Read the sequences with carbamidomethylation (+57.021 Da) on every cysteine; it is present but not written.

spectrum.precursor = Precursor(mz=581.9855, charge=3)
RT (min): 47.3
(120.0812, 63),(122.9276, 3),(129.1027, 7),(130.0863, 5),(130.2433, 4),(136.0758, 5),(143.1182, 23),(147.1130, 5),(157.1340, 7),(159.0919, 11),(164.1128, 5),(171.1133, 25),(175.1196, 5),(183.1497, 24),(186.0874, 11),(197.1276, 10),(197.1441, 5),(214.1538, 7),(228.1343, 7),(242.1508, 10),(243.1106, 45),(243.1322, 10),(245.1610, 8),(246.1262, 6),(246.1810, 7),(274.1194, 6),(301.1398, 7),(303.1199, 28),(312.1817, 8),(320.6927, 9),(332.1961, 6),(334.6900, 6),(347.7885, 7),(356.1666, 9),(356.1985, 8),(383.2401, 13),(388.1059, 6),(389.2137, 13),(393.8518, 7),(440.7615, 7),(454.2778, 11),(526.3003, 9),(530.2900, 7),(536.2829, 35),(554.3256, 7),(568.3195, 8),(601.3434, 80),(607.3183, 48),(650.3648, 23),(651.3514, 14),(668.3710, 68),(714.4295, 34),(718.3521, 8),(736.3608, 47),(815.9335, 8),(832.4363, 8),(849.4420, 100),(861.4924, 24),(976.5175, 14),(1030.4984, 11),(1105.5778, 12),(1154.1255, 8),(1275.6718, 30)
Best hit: LGGQLGLEDFIFAHVK
Confidence in the match: 0.50
Runners-up: LGGQIGLEDFIFAHVK [0.50]
The sequence fits with Ile and with Leu.
Neutral mass: 1742.935 Da
Peak identities for the first candidate: 120.0812 = imm F | 129.1027 = y1-H2O | 130.0863 = y1-NH3 | 143.1182 = a2 | 147.1130 = y1 | 171.1133 = b2 | 228.1343 = b3 | 243.1106 = internal-GGQ | 246.1810 = y2 | 332.1961 = internal-IFA | 383.2401 = y3 | 454.2778 = y4 | 526.3003 = b6 | 601.3434 = y5 | 714.4295 = y6 | 815.9335 = y15++ | 861.4924 = y7 | 976.5175 = y8 | 1105.5778 = y9 | 1275.6718 = y11

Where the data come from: Sample from Homo sapiens. Experimental condition: run type: fraction series; strain: MHCC97H; material: cells; health: hepatocellular carcinoma; method: Q Exactive, data-dependent LC-MS/MS; fraction: fraction 17. Which fragmentation method? HCD.